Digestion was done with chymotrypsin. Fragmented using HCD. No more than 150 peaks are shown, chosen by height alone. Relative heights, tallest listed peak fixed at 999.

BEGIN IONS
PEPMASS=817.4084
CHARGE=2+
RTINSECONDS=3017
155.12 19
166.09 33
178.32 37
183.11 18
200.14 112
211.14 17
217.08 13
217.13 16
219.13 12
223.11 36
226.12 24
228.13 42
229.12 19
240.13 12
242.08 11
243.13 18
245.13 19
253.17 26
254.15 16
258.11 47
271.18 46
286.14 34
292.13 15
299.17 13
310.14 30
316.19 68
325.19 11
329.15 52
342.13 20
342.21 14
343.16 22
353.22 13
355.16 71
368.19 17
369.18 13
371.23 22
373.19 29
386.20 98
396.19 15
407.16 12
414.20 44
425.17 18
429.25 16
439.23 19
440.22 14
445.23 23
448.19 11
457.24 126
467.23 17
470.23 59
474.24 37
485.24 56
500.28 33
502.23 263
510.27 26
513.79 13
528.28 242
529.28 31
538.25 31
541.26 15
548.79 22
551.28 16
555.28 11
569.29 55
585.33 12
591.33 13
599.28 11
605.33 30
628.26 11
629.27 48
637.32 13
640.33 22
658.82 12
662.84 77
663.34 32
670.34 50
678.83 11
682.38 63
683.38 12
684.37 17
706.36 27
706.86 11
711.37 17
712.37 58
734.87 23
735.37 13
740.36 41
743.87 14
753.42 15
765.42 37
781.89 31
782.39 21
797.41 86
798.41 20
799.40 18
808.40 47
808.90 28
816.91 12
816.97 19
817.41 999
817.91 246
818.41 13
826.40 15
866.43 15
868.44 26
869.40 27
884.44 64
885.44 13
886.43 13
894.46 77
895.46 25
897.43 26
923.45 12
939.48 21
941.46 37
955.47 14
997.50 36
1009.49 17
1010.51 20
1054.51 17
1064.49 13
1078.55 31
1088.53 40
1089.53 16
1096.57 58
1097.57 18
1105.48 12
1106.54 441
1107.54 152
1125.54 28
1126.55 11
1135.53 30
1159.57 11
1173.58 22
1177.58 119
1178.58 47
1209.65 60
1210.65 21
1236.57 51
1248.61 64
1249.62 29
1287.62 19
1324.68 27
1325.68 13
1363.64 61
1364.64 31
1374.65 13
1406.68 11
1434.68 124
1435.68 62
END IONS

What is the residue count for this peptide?
16 amino acid residues.

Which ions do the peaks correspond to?
166.09 y1, 183.11 b2-NH3, 200.14 b2, 223.11 y2, 229.12 int. LD, 240.13 int. AAP, 253.17 b3-H2O, 254.15 b3-NH3, 258.11 int. ADA, 271.18 b3, 292.13 y3-H2O, 310.14 y3, 329.15 int. ADAA, 342.13 int. PDE, 355.16 int. DAAP, 368.19 b4-H2O, 369.18 b4-NH3, 386.20 b4, 407.16 y4-H2O, 425.17 y4, 429.25 a5, 439.23 b5-H2O, 440.22 b5-NH3, 457.24 b5, 470.23 int. PDEK, 500.28 a6, 510.27 b6-H2O, 528.28 b6, 529.28 b6 13C, 538.25 y5, 548.79 b11^2+, 569.29 int. PDEKV, 605.33 b12^2+, 637.32 y6, 662.84 b13^2+, 663.34 b13^2+ 13C, 682.38 int. PDEKVL, 683.38 int. PDEKVL 13C, 706.36 b14^2+, 706.86 b14^2+ 13C, 712.37 a8, 734.87 b15^2+, 735.37 b15^2+ 13C, 740.36 b8, 765.42 y7, 781.89 y15^2+, 782.39 y15^2+ 13C, 808.40 p-H2O^2+, 808.90 p-H2O^2+ 13C, 817.41 p^2+, 817.91 p^2+ 13C, 818.41 p^2+ 13C2, 869.40 b9, 894.46 y8, 895.46 y8 13C, 997.50 b10, 1009.49 y9, 1078.55 b11-H2O, 1088.53 y10-H2O, 1089.53 y10-H2O 13C, 1096.57 b11, 1097.57 b11 13C, 1106.54 y10, 1107.54 y10 13C, 1159.57 y11-H2O, 1177.58 y11, 1178.58 y11 13C, 1209.65 b12, 1210.65 b12 13C, 1248.61 y12, 1249.62 y12 13C, 1324.68 b13, 1325.68 b13 13C, 1363.64 y13, 1364.64 y13 13C, 1434.68 y14, 1435.68 y14 13C

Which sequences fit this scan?
AKADAAPDEKVLDSGF
Probability: 99%

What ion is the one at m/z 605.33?
The ion b12^2+ accounts for m/z 605.33: the first 12 residues (AKADAAPDEKVL), charge 2+.